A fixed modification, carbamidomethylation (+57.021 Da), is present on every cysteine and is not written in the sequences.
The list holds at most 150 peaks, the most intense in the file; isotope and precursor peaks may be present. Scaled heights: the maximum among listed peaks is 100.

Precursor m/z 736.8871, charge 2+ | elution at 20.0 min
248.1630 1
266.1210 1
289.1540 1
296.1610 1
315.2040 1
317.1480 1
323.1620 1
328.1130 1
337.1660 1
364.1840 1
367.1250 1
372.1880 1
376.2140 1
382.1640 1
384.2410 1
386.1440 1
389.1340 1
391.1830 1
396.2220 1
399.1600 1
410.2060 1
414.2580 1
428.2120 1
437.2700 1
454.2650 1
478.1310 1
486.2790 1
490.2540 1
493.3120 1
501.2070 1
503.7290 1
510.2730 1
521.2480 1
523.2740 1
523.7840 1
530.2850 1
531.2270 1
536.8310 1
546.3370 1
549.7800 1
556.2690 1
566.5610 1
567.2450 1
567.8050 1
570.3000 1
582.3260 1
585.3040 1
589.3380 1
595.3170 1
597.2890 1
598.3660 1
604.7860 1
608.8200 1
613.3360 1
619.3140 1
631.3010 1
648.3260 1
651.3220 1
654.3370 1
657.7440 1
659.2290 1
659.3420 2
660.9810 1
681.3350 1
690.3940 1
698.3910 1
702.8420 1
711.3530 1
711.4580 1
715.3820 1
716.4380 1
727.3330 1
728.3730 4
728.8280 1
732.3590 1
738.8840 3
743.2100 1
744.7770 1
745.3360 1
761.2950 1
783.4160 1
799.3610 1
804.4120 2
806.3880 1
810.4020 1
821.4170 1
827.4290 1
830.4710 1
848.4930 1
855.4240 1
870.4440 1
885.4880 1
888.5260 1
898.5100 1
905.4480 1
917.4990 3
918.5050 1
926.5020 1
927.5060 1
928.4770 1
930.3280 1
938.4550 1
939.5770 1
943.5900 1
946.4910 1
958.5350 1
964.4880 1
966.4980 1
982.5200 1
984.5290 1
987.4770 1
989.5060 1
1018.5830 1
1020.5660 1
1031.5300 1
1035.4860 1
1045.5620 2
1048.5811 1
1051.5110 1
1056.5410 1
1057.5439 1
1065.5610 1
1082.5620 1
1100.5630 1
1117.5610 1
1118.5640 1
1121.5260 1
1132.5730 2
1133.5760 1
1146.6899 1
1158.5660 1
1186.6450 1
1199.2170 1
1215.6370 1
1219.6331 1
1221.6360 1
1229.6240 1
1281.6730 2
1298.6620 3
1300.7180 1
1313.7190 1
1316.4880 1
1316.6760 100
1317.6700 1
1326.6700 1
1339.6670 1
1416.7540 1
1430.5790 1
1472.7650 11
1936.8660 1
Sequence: GVPSSQLNTVVEDK, 99%
Elemental formula: C62H105N17O24
Calculated monoisotopic mass: 1471.7518 Da
Precursor error: +5.3 ppm
Bonds covered: 10 of 13
Measured neutral mass: 1471.760 Da
Residues the ladder does not order: G1-V2, T9-V10, E12-D13
Marked peaks: y12 1316.6760, precursor 1472.7650, precursor-NH3^2 728.3730, y12-H2O 1298.6620, y8 917.4990, y7 804.4120, y10 1132.5730, y9 1045.5620, y4 490.2540, y11 1219.6331, y12+i 1317.6700, y3 391.1830, b10-NH3 966.4980, y9^2 523.2740, y10+i 1133.5760, y8+i 918.5050, b8 783.4160, b5 428.2120, b5-H2O 410.2060, b6 556.2690, b11-NH3 1065.5610, b13 1326.6700

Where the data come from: Sample source (organism): Phytophthora nicotianae. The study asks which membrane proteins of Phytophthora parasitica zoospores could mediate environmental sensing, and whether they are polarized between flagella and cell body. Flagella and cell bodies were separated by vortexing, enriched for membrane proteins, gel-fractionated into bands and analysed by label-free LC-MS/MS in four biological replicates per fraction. The sample: material: zoospore flagella membrane fraction; time: zoospore stage; medium: V8 liquid medium, then 2% water agar for 7 days, zoospores released in water; extract: membrane-enriched (Mem-PER), SDS-PAGE gel band in-gel tryptic digest. Cleaved with trypsin. The instrument was timsTOF Pro.